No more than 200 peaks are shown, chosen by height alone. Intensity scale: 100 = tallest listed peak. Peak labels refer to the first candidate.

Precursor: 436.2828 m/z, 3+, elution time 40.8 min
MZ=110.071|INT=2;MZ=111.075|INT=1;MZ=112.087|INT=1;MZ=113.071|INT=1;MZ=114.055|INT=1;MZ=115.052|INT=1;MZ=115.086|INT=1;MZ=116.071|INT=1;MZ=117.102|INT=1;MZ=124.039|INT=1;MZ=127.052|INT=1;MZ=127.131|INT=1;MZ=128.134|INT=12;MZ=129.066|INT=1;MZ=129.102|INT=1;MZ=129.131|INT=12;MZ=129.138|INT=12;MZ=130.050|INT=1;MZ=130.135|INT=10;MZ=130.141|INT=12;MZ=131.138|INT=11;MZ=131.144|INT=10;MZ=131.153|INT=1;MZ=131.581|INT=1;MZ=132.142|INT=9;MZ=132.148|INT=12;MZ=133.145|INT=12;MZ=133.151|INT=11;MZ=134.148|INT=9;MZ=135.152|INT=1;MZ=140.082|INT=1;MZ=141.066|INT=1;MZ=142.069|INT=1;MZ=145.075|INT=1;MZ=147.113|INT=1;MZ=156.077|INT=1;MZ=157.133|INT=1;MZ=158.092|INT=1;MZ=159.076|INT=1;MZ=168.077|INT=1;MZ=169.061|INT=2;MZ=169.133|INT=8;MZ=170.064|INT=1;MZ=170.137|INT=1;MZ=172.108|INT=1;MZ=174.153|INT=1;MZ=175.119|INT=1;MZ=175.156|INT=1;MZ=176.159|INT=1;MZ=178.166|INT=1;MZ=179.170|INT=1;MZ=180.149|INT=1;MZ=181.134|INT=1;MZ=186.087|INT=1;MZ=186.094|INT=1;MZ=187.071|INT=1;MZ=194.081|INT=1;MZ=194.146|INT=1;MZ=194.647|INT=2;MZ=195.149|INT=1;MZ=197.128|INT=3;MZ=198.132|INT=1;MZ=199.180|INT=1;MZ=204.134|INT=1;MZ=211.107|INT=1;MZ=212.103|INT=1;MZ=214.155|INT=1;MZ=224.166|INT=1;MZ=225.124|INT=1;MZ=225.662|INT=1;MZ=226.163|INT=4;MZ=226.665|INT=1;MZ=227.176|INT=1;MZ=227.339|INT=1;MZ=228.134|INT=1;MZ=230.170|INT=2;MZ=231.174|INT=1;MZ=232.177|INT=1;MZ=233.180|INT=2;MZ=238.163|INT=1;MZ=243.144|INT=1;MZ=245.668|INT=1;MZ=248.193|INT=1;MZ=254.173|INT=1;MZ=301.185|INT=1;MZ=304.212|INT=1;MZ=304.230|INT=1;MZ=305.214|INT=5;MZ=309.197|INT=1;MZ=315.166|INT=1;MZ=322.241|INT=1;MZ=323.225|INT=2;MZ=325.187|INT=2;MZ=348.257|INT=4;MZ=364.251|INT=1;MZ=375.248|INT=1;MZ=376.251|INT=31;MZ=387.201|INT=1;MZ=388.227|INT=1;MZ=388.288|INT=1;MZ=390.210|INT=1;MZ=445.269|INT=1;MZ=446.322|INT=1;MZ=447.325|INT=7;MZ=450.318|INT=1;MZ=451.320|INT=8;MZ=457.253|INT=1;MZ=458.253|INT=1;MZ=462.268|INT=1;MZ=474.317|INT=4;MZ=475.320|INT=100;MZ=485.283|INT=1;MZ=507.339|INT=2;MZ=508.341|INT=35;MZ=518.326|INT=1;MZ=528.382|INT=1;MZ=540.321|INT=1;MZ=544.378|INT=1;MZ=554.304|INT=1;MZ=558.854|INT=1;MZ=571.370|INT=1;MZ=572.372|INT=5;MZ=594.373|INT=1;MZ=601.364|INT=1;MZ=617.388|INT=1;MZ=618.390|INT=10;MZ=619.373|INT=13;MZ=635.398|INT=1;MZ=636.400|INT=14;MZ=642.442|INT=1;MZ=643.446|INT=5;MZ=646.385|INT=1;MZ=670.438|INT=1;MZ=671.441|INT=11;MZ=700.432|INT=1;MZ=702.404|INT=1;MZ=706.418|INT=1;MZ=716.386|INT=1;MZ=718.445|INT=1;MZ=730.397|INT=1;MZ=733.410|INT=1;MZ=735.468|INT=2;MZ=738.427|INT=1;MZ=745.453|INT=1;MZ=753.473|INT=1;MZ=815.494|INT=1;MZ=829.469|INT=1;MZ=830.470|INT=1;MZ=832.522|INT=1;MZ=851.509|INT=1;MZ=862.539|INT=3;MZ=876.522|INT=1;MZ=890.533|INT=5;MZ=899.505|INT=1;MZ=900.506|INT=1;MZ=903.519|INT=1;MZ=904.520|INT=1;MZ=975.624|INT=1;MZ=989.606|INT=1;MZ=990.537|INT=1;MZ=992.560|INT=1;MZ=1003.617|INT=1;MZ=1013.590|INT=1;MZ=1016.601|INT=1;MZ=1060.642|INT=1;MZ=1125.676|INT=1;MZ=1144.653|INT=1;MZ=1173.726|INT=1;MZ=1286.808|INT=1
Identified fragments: 475.320 -> b2 | 508.341 -> y2 | 376.251 -> b1 | 636.400 -> y3 | 619.373 -> y3-NH3 | 130.141 -> reporter | 128.134 -> reporter | 129.131 -> reporter | 132.148 -> reporter | 133.145 -> reporter | 129.138 -> reporter | 133.151 -> reporter | 671.441 -> b4 | 131.138 -> reporter | 131.144 -> reporter | 130.135 -> reporter | 618.390 -> y3-H2O | 132.142 -> reporter | 134.148 -> reporter | 451.320 -> y1 | 169.133 -> internal VP-CO | 447.325 -> a2 | 305.214 -> cleaved tag | 572.372 -> b3 | 643.446 -> a4 | 226.163 -> y1^2 | 348.257 -> a1 | 197.128 -> internal VP | 735.468 -> y4 | 325.187 -> internal PVQ | 186.087 -> internal QG | 718.445 -> y4-NH3 | 226.665 -> y1^2 13C | 158.092 -> internal QG-CO | 815.494 -> y5-NH3 | 170.137 -> internal VP-CO 13C | 832.522 -> y5 | 228.134 -> internal VQ | 127.131 -> reporter | 198.132 -> internal VP 13C | 135.152 -> reporter | 544.378 -> a3
Interpretation: (tmtpro)-AVPVQGK(tmtpro)
Confidence in the match: almost certain
Modifications: a TMTpro tag on the N-terminus and a TMTpro tag on K7 | Precursor mass error: +0.0 ppm | Cleavages seen: 6 of 6 | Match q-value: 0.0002 | Taxon: Rattus norvegicus | Neutral mass: 1305.827 Da | Stretches of unproven order: none

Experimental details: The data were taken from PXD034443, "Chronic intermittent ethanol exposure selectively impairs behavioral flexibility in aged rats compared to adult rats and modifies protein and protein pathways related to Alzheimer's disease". The biological material was derived from Rattus norvegicus. Recorded for this sample: material: hippocampus; time: aged (70 weeks old at start); tmt mix: ethanol gavage and water gavage rats; fraction: 10. Protein digestion was performed with trypsin. MS used: Q Exactive HF.